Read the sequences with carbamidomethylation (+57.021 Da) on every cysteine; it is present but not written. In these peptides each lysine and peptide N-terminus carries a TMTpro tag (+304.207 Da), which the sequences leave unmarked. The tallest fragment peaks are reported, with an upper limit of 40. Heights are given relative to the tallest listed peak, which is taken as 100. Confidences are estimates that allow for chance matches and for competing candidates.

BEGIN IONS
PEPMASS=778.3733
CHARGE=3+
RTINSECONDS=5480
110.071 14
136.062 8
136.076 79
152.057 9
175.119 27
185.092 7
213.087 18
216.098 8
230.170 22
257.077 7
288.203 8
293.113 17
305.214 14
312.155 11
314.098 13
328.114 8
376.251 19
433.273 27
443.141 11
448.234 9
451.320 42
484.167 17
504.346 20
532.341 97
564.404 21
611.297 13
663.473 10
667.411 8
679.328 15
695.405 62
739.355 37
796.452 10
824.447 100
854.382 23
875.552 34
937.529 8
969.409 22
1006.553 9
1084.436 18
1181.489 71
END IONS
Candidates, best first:
- AGVYELSQPDDDQYCLR - 99%
Monoisotopic mass: 2332.0966 Da
Organism: Homo sapiens
Peak assignments: 136.076 is immonium Y, 175.119 is y1, 185.092 is internal-PD-CO, 213.087 is internal-PD, 216.098 is internal-SQ, 288.203 is y2, 293.113 is internal-YE, 305.214 is whole tag, 328.114 is internal-PDD, 376.251 is b1, 433.273 is b2, 443.141 is internal-PDDD, 448.234 is y3, 504.346 is a3, 532.341 is b3, 611.297 is y4, 667.411 is a4, 695.405 is b4, 739.355 is y5, 796.452 is a5, 824.447 is b5, 854.382 is y6, 937.529 is b6, 969.409 is y7, 1006.553 is b7-H2O, 1084.436 is y8, 1181.489 is y9

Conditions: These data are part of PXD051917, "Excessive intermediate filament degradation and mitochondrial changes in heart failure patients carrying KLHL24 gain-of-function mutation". The specimen is from Homo sapiens. Proteolytic enzyme: trypsin. Acquisition details: instrument Orbitrap Exploris 480, fragmentation HCD.